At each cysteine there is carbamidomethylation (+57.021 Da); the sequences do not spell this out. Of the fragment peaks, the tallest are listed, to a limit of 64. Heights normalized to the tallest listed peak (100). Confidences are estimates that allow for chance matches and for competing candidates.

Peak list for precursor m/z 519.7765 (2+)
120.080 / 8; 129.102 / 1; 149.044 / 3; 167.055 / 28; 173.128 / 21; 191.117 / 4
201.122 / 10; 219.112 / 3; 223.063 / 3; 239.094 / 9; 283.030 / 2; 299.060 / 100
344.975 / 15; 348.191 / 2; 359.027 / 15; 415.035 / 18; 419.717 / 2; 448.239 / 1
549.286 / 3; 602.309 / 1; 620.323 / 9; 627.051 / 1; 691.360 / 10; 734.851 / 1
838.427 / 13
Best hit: SLFAATTEAK
Confidence: very strong, 99%
Alternatives: none
Elemental formula: C46H75N11O16 | Monoisotopic mass: 1037.5393 Da | Cleavages seen: 5 of 9 | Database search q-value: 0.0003 | Neutral mass: 1037.538 Da | Stretches of unproven order: S1-L2, T7-K10
Assignments: y4 = 448.239, y5 = 549.286, y6 = 620.323, y7 = 691.360, y8 = 838.427, y8^2 = 419.717, b2 = 201.122, b3 = 348.191, y1-H2O = 129.102, y6-H2O = 602.309, a2 = 173.128, imm(F) = 120.080

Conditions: Species sampled: Mycolicibacterium smegmatis. FLAG pull-downs were used to find interaction partners of the essential transcription factor CarD and of ApeB in Mycobacterium smegmatis. Eluates from CarD-FLAG, ApeB-FLAG and untagged wild-type strains were analysed at exponential and stationary growth phase, one run each. Sample details: material: cells; genotype: ApeB-FLAG; treatment: anhydrotetracycline induction; dose: 10 ng/mL anhydrotetracycline; time: exponential phase (6 h); medium: Middlebrook 7H9 with 0.2% glycerol and 0.05% Tween 80; extract: anti-FLAG immunoprecipitation eluate. The protease here was trypsin. Acquired on Orbitrap Fusion Lumos with HCD.